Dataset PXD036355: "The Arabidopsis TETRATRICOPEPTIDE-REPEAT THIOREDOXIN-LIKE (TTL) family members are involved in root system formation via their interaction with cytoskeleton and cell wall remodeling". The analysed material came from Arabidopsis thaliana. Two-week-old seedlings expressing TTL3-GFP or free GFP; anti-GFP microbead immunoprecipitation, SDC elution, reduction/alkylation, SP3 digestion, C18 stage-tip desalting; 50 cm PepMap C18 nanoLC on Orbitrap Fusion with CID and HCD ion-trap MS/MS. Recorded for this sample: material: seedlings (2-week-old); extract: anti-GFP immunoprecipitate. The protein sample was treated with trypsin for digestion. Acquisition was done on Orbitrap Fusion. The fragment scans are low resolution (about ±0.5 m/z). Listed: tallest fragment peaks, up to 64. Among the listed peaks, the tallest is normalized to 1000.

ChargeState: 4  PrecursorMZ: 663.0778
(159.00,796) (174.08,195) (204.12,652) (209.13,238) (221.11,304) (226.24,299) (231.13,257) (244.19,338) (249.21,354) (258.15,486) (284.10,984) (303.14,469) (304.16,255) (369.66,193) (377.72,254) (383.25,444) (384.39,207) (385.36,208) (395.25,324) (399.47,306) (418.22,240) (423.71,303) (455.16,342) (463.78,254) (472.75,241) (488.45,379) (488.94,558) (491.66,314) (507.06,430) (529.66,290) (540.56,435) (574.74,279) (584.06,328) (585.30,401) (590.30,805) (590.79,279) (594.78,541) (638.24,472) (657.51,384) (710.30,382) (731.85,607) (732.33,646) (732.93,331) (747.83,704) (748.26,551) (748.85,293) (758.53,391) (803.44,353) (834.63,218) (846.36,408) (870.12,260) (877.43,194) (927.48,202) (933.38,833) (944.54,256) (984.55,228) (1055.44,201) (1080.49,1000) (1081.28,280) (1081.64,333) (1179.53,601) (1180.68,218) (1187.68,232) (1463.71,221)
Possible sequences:
* VKHW[Dioxidation]ITFNEPWVFSHAGYDVGK (0.75)
Precursor neutral mass: 2648.282 Da
Peaks accounted for: [(159.00, "Imm-W"), (174.08, "b3-H2O 2+"), (204.12, "y2"), (303.14, "y3"), (399.47, "b6 2+"), (418.22, "y4"), (423.71, "y8 2+"), (472.75, "b7 2+"), (488.45, "y13 3+"), (529.66, "b8 2+"), (590.30, "y11 2+"), (594.78, "b9 2+"), (638.24, "y6"), (732.33, "y13 2+"), (846.36, "y8"), (933.38, "y9"), (944.54, "b7"), (1080.49, "y10"), (1179.53, "y11"), (1180.68, "y11 M+1"), (1187.68, "b9")]